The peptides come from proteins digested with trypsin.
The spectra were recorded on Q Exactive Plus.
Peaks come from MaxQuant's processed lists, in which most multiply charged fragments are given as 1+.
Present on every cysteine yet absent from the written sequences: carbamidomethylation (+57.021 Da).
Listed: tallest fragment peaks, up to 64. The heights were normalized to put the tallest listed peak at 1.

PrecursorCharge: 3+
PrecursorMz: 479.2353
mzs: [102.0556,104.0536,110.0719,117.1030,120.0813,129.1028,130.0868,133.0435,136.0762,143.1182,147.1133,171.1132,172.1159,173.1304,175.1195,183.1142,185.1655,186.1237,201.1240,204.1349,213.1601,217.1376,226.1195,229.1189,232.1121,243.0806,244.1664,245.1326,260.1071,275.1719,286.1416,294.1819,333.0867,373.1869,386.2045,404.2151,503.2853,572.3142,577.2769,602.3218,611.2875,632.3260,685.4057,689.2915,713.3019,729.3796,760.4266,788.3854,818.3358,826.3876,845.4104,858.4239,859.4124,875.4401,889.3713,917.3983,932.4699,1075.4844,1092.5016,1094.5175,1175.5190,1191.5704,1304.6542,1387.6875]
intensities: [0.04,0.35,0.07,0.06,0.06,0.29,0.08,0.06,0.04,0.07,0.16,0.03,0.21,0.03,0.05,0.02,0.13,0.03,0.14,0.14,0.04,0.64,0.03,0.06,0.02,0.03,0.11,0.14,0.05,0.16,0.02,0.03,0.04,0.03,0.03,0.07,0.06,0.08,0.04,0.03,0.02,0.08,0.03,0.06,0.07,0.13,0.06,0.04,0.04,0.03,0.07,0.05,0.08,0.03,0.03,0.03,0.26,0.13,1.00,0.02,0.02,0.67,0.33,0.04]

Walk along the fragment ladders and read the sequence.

The precursor at m/z 479.2353 with charge 3+ has a neutral mass of 1434.684 Da.

y ladder as read from the C-terminus, with water plus a proton (19.018) as the base:
y1 147.1133: +128.0955 = K
y2 204.1349: +57.0216 = G
y3 275.1719: +71.0370 = A
y4 404.2151: +129.0432 = E
y5 503.2853: +99.0702 = V
y6 632.3260: +129.0407 = E
y7 760.4266: +128.1006 = K
y9 932.4699: +172.0433 = a gap that fits D + G (order open)
y10 1092.5016: +160.0317 = C(+57.02)
y11 1191.5704: +99.0688 = V
y12 1304.6542: +113.0838 = L/I
Interval from the last y ion to the full peptide (MH+): 131.04 = M

So far the sequence reads MLVC[172.0433]KEVEAGK, with masses in place of the unread parts. Any L could be I.

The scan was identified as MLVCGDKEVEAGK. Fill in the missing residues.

Gap 172.0433 -> GD (172.048)
Calculated mass 1434.685 Da; observed 1434.684 Da.

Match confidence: 99%
Identified fragments: y_1 147.1133 | y_2 204.1349 | y_3 275.1719 | y_4 404.2151 | y_5 503.2853 | y_6 632.3260 | y_7 760.4266 | y_9 932.4699 | y_10 1092.5016 | y_11 1191.5704 | y_12 1304.6542 | b_2 245.1326 | y_1-H2O 129.1028 | y_1-NH3 130.0868 | y_2-H2O 186.1237 | y_4-H2O 386.2045 | y_8-NH3 858.4239 | y_10-NH3 1075.4844 | a_2 217.1376 | int(LV-CO) 185.1655 | int(EV-CO) 201.1240 | int(LV) 213.1601 | int(EV) 229.1189 | int(VC-CO) 232.1121 | int(VC) 260.1071 | int(CGD) 333.0867 | immonium E 102.0556 | immonium M 104.0536 | immonium C(cam) 133.0435